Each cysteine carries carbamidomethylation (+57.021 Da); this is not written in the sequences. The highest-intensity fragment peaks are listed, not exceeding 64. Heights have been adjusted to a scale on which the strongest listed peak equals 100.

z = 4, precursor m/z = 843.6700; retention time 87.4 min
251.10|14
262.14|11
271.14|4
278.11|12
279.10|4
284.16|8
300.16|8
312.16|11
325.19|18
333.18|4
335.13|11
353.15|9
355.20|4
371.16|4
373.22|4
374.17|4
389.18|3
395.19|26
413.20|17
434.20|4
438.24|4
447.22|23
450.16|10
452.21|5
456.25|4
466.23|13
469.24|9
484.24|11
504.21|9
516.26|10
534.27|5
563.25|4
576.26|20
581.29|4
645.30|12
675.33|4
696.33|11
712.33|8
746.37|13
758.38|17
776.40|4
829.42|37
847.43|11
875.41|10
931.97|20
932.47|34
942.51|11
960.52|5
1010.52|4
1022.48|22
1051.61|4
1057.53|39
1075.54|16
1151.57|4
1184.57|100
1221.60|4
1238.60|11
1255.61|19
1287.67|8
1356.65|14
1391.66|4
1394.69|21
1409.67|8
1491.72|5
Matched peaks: y2 +DK at 262.14, y3 +A at 333.18, y5 +GG at 447.22, y6 +E at 576.26, y7 +V at 675.33, y8 +A at 746.37, y9 +E at 875.41, y10 +F at 1022.48, y13 +PFK at 1394.69, y18++ at 931.97, b5 at 534.27, b7 +EL at 776.40, b8 +A at 847.43, b9 +L at 960.52, b10 +D at 1075.54, b11 +Y at 1238.60, b13 +NG at 1409.67, b26+++ at 932.47, b5-H2O at 516.26, b6-H2O at 645.30, b7-H2O at 758.38, b8-H2O at 829.42, b9-H2O at 942.51, b10-H2O at 1057.53, b13-H2O at 1391.66, b13-H2O++ at 696.33, b14-NH3 at 1491.72, int(DY-CO) at 251.10, int(NGV) at 271.14, int(YN) at 278.11, int(DY) at 279.10, int(ALD) at 300.16, int(PLN) at 325.19, int(YNG) at 335.13, int(PFK) at 373.22, int(GSPF) at 389.18, int(YNGV) at 434.20, int(DYNG) at 450.16, int(PLNGS) at 469.24
Candidate: EPGLHELALDYNGVPLNGSPFKFEAVEGGADK via the M+1 peak (prob. 70%); EPGLHELALDYNGVPLN(+0.98)GSPFKFEAVEGGADK (prob. 15%); something else (prob. 15%)
The extra dalton could be deamidation or an isotope peak.
Neutral mass: 3370.651 Da (M+1 peak)

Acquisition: The protein sample was treated with trypsin for digestion. Mass spectrometer: Q Exactive.